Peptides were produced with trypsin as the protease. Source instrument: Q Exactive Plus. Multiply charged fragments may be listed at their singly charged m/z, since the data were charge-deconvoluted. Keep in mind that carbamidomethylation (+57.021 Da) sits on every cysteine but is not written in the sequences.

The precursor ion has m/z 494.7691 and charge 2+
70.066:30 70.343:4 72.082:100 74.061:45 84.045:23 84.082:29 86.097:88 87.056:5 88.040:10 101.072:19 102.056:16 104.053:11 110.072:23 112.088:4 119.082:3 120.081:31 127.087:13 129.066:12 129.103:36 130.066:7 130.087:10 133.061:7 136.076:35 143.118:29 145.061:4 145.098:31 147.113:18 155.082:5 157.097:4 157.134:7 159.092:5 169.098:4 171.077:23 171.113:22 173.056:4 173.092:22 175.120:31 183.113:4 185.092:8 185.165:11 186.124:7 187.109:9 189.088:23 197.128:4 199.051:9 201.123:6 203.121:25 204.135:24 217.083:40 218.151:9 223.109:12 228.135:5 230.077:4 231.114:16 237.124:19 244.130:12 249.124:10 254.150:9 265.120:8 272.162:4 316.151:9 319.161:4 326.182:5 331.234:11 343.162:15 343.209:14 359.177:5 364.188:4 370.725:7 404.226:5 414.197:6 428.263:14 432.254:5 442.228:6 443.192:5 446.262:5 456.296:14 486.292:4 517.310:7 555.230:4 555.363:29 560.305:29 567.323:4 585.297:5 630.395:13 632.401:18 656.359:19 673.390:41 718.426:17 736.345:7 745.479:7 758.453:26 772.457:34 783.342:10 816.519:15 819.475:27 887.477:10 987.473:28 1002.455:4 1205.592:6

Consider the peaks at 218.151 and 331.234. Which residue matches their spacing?
The match is leucine or isoleucine (L/I): gap 113.083, residue mass 113.084.

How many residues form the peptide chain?
Peptide length = 9 residues.

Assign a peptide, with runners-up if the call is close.
TDVINDLAK (prob. 99%)

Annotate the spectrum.
m/z 72.082: immonium V
m/z 74.061: a1+
m/z 84.082: immonium K-NH3
m/z 86.097: immonium L/I
m/z 87.056: immonium N
m/z 88.040: immonium D
m/z 129.103: y1-H2O+
m/z 130.087: y1-NH3+
m/z 147.113: y1+
m/z 189.088: a2+
m/z 201.123: y2-NH3+
m/z 217.083: b2+
m/z 218.151: y2+
m/z 316.151: b3+
m/z 331.234: y3+
m/z 343.162: int IND
m/z 414.197: int NDLA
m/z 442.228: int DVIN
m/z 446.262: y4+
m/z 560.305: y5+
m/z 656.359: y6-NH3+
m/z 673.390: y6+
m/z 772.457: y7+
m/z 887.477: y8+

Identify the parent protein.
Uncharacterized protein (HWQ14_14500, A0A7H8UG22), residues 213 to 221.

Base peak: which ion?
Ion: immonium V. m/z: 72.082. Corresponds to the immonium ion of valine.

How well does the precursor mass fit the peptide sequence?
Compared with the calculated m/z (494.7691), the error amounts to 0.0 ppm.

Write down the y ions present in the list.
y1, y2, y3, y4, y5, y6, y7 and y8.